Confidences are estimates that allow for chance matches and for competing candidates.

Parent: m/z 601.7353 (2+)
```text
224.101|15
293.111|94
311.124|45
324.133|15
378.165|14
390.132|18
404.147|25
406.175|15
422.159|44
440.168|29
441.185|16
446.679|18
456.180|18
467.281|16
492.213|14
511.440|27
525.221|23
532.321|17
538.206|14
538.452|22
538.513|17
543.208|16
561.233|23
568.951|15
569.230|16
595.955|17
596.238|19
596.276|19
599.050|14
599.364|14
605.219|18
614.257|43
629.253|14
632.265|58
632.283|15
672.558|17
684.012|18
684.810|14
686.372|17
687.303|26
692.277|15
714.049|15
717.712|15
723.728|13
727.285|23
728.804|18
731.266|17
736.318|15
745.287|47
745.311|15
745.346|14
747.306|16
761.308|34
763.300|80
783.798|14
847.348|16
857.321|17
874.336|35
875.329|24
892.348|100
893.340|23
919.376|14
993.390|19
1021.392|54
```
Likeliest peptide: AGGSGSGSAMEEY
Chance of being right: 0.90
PTMs: none; Molecular formula: C47H71N13O22S; Theoretical neutral mass: 1201.4557 Da; Bond coverage: 5 of 12; Taxon: Mus musculus
Assignments: [(311.12, "y2 +EY"), (440.17, "y3 +E"), (561.23, "b8"), (632.27, "b9 +A"), (763.30, "b10 +M"), (892.35, "b11 +E"), (1021.39, "b12 +E"), (293.11, "y2-H2O"), (422.16, "y3-H2O"), (456.18, "b7-H2O"), (614.26, "b9-H2O"), (874.34, "b11-H2O"), (993.39, "a12"), (390.13, "internal-MEE")]

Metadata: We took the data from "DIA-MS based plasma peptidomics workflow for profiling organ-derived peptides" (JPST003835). The sample originates from Mus musculus. Sample details: material: muscle; extract: endogenous peptide extract. The workflow contained no protease digestion step. Acquisition instrument: timsTOF HT.